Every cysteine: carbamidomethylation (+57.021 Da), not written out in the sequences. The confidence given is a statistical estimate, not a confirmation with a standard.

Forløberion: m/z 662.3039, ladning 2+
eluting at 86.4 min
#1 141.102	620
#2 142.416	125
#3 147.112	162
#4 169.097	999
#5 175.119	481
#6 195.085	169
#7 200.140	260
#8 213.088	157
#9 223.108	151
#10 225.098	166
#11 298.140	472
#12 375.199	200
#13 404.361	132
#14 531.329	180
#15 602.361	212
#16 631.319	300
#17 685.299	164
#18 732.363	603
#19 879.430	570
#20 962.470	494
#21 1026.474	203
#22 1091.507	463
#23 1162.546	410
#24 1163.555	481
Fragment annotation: 175.12 [y1], 375.20 [y3], 631.32 [y5], 732.36 [y6], 879.43 [y7], 1026.47 [y8], 169.10 [b2], 298.14 [b3], 962.47 [y8-64], 1091.51 [y9-64], 1162.55 [y10-64], 141.10 [a2], 1163.56 [y10-64+i]
Suggested sequence: PAEM(ox)FTQQAER
Estimated probability: 0.99
Mods: oxidation on M4
Chemical formula: C55H86N16O20S
Monoisotopic mass: 1322.5925 Da
Intensity explained: 77%
Source protein: Trigger factor (tig, Q1LM61)
Location: 348-358
Taxon: Cupriavidus metallidurans
Specificity: one end was not made by the enzyme

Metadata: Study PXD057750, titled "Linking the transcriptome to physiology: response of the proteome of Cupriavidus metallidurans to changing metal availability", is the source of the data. The sample was sourced from Cupriavidus metallidurans CH34. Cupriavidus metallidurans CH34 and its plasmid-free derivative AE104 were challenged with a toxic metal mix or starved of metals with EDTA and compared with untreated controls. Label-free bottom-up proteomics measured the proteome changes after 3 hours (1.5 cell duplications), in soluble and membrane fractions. Conditions of this sample: medium: Tris-buffered mineral salt medium with sodium gluconate. Digestion protease: trypsin. Instrument used: Orbitrap Exploris 480. Fragmentation used: HCD.